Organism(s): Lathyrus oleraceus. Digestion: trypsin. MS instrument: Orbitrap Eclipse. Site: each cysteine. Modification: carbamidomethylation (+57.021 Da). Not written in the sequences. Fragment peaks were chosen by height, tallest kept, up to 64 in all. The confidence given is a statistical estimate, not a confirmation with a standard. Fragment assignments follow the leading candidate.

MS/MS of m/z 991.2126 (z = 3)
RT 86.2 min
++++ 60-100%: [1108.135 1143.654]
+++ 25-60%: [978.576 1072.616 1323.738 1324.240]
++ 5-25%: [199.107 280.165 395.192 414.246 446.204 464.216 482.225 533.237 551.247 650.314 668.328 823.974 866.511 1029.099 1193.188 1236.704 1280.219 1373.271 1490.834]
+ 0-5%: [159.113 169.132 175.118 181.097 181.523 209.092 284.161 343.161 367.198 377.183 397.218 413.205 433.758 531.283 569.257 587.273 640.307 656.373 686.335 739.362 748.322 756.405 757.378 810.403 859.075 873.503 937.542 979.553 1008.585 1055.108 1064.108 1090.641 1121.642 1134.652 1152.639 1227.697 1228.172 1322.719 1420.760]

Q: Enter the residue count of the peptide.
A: A total of 31 residues.

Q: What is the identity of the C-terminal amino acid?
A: Arginine, symbol R.

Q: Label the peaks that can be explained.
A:
  175.118 y1
  199.107 a2
  209.092 b2-H2O
  284.161 int(PVS)
  395.192 b4-H2O
  397.218 y4-NH3
  413.205 b4
  414.246 y4
  433.758 y8(2+)
  482.225 b5-H2O
  569.257 b6-H2O
  587.273 b6
  656.373 y6
  668.328 b7-H2O
  686.335 b7
  739.362 b8-H2O
  757.378 b8
  810.403 b9-H2O
  823.974 y17(2+)
  866.511 y8
  873.503 y18(2+)
  937.542 y9
  978.576 y20(2+)
  1008.585 y10
  1029.099 y21(2+)
  1064.108 y22-NH3(2+)
  1072.616 y22(2+)
  1108.135 y23(2+)
  1134.652 y24-H2O(2+)
  1143.654 y24(2+)
  1152.639 y12
  1193.188 y25(2+)
  1227.697 y26-H2O(2+)
  1236.704 y26(2+)
  1280.219 y27(2+)
  1323.738 y28(2+)
  1324.240 y28(2+) M+1
  1373.271 y29(2+)
  1490.834 y16

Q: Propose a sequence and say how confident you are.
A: {"EPVSSSVAASTPLVRPAGLGSAAPLLEPAAR": 0.99}

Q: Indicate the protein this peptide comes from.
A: AIG1-type G domain-containing protein (KIW84_050072, A0A9D4WIU8, Pisum sativum), residues 389 to 419.

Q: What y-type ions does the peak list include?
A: y1, y4, y6, y8, y9, y10, y12, y16, y17, y18, y20, y21, y22, y23, y24, y25, y26, y27, y28 and y29.